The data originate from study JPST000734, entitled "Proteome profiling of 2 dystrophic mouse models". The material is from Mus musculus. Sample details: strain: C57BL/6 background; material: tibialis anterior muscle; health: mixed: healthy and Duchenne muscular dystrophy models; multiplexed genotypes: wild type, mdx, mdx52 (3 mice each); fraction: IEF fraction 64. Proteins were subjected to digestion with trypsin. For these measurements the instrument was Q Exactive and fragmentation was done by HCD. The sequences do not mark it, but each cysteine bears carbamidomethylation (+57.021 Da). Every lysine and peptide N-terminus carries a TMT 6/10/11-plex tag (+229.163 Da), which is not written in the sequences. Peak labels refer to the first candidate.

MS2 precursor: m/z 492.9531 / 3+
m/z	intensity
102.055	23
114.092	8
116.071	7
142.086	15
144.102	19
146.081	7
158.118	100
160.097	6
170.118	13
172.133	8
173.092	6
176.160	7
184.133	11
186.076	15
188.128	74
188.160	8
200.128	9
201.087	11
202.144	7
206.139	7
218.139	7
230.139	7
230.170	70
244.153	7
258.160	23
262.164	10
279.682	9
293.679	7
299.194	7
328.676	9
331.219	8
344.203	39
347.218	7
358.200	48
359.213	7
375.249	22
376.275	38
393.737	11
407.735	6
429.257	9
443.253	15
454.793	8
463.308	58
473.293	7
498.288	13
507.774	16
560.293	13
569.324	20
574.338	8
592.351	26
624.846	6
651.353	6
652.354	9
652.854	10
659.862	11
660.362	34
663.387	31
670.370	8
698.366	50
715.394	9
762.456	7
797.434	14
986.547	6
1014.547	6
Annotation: 102.055 (imm. E); 230.170 (whole tag); 258.160 (b2++); 293.679 (b3++); 331.219 (a1); 358.200 (b4++); 359.213 (b1); 376.275 (y1); 407.735 (b5++); 443.253 (b6++); 463.308 (y2); 498.288 (b2-NH3); 507.774 (b7++); 569.324 (b3-NH3); 574.338 (y3-H2O); 592.351 (y3); 663.387 (y4); 698.366 (b4-NH3); 715.394 (b4); 762.456 (y5); 797.434 (b5-NH3); 986.547 (a7); 1014.547 (b7)
Rank 1: ERAEVAESK
Match probability: 99%
Modifications: only the fixed ones | Theoretical neutral mass: 1475.8350 Da | Error: +1.7 ppm | Intensity explained: 46% | Backbone bonds with an ion: 8 of 8 | Termini: one end was not made by the enzyme | Order not shown by the fragments: none